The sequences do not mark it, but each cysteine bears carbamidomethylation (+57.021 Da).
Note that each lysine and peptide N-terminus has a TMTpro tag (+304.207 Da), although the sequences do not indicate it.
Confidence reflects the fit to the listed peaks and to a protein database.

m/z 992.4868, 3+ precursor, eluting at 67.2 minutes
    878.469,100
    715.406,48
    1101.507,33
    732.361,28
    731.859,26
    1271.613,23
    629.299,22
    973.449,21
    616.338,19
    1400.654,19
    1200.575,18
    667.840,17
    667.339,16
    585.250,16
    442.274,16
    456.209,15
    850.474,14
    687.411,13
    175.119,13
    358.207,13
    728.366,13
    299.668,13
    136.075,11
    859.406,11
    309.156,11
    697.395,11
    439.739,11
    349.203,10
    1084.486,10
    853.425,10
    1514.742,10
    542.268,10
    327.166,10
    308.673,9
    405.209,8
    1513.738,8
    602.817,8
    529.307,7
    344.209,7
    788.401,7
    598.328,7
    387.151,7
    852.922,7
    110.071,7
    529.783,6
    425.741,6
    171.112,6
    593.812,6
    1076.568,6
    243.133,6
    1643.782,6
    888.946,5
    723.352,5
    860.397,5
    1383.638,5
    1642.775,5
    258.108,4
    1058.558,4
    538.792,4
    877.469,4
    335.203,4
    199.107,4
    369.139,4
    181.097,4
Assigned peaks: 175.119 is y_1 +R, 405.209 is y_3 +TE, 542.268 is y_4 +H, 629.299 is y_5 +S, 728.366 is y_6 +V, 859.406 is y_7 +M, 973.449 is y_8 +N, 1101.507 is y_9 +Q, 1200.575 is y_10 +V, 1271.613 is y_11 +A, 1400.654 is y_12 +E, 1513.738 is y_13 +L, 1642.775 is y_14 +E, 442.274 is b_1 +H, 529.307 is b_2 +S, 616.338 is b_3 +S, 308.673 is b_3++, 715.406 is b_4 +V, 358.207 is b_4++, 878.469 is b_5 +Y, 439.739 is b_5++, 1076.568 is b_7 +PT, 538.792 is b_7++, 602.817 is b_8++ +Q, 667.339 is b_9++ +E, 731.859 is b_10++ +E, 788.401 is b_11++ +L, 852.922 is b_12++ +E, 1084.486 is y_9-NH3, 1383.638 is y_12-NH3, 598.328 is b_3-H2O, 299.668 is b_3-H2O++, 697.395 is b_4-H2O, 349.203 is b_4-H2O++, 1058.558 is b_7-H2O, 529.783 is b_7-H2O++, 593.812 is b_8-H2O++, 723.352 is b_10-NH3++, 687.411 is a_4, 850.474 is a_5, 171.112 is int AV, 181.097 is int PT-H2O, 199.107 is int PT, 243.133 is int EL, 258.108 is int QE, 309.156 is int PTQ-H2O, 327.166 is int PTQ, 369.139 is int QEE-H2O, 387.151 is int QEE, 456.209 is int PTQE, 585.250 is int PTQEE, 110.071 is imm H, 136.075 is imm Y, 667.840 is b_9++ 13C, 732.361 is b_10++ 13C, 853.425 is b_12++ 13C, 1514.742 is y_13 13C, 1643.782 is y_14 13C
Leading candidate: HSSVYPTQEELEAVQNMVSHTER (confident)
Calculated mass: 2974.4415 Da
Mass error: -1.0 ppm
Share of listed intensity explained: 96%
From protein: Interleukin enhancer-binding factor 3 (ILF3, Q12906)
Residues: 18-40
Protein's organism: Homo sapiens
Measured neutral mass: 2974.439 Da

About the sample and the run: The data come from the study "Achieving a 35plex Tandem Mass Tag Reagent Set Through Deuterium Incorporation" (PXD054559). The sample originates from Homo sapiens. Sample details: material: cells. Proteins were digested with trypsin. Note that fragmentation was by HCD.